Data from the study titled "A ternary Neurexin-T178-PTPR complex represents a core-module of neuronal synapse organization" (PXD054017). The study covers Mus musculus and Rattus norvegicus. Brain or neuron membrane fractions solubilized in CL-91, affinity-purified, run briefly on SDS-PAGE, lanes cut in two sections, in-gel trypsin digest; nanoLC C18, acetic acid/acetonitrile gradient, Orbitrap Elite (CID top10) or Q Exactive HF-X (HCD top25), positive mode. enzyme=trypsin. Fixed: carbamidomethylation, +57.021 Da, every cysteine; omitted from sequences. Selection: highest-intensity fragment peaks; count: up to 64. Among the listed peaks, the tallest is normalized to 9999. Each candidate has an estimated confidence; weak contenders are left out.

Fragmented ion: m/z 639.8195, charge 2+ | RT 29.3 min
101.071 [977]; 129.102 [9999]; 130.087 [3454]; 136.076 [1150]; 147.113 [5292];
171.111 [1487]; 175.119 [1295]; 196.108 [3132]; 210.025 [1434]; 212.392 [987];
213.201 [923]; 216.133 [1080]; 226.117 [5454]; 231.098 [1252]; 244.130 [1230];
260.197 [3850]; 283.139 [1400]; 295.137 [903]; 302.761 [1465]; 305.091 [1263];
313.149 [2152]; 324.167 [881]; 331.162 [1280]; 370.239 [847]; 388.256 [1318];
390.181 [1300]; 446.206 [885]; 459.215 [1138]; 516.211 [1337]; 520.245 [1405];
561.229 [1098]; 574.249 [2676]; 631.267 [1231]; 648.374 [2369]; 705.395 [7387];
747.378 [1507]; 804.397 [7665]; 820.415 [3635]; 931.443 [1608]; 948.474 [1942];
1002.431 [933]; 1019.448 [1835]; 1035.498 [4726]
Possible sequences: {"(fo)-SKSQDGPYQIK": "90%"}
Mass error: -0.6 ppm
Bonds covered: 8 of 10
Order taken from the database: S1-K2, P7-Y8
Explained peaks:
y1 147.113
y2 260.197
y3 388.256
y5 648.374
y6 705.395
y7 820.415
y8 948.474
y9 1035.498
b2 244.130
b3 331.162
b4 459.215
b5 574.249
b6 631.267
b9 1019.448
y1-H2O 129.102
y1-NH3 130.087
y8-NH3 931.443
b2-H2O 226.117
b3-H2O 313.149
b9-NH3 1002.431
a2 216.133
GPYQ internal 446.206
imm(Q) 101.071
imm(Y) 136.076